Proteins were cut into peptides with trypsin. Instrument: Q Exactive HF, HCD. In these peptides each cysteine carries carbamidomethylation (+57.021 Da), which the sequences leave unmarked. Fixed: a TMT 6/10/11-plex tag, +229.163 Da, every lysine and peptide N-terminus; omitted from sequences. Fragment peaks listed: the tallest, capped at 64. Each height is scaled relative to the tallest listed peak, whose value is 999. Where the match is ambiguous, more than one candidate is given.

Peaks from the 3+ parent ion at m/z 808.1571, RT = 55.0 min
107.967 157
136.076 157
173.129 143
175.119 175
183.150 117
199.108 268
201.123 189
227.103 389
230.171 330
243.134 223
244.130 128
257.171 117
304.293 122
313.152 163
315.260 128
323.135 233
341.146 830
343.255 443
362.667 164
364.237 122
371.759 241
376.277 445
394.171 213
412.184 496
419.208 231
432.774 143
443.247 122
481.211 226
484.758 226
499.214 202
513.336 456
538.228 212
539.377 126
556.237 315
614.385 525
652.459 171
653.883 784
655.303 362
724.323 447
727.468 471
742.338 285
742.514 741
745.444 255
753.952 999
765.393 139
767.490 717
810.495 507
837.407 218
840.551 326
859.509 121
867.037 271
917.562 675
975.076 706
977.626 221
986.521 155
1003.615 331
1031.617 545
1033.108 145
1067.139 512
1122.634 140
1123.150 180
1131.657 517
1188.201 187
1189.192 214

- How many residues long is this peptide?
  Number of residues: 18.

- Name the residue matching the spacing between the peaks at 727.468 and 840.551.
  The interval measures 113.083 and matches leucine or isoleucine (L/I), residue mass 113.084.

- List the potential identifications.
  LPVIDPISGNALYILTHK (near certain)

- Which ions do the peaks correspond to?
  {"136.076": "immonium Y", "230.171": "cleaved tag", "257.171": "y2^2", "315.260": "a1", "343.255": "b1", "364.237": "y4^2", "376.277": "y1", "513.336": "y2", "539.377": "b3", "614.385": "y3", "652.459": "b4", "727.468": "y4", "767.490": "b5", "840.551": "y5", "977.626": "b7", "1003.615": "y6"}

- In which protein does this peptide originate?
  Protein kinase AMP-activated non-catalytic subunit gamma 2 (Prkag2, A0A140UHX4), residues 383 to 400.

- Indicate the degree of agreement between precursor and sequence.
  theoretical_mz=808.1540; error=+3.9 ppm.

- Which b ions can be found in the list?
  b1, b3, b4, b5 and b7.

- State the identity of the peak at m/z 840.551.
  The ion y5 gives the peak at m/z 840.551; it corresponds to the last 5 residues (ILTHK), charge 1+.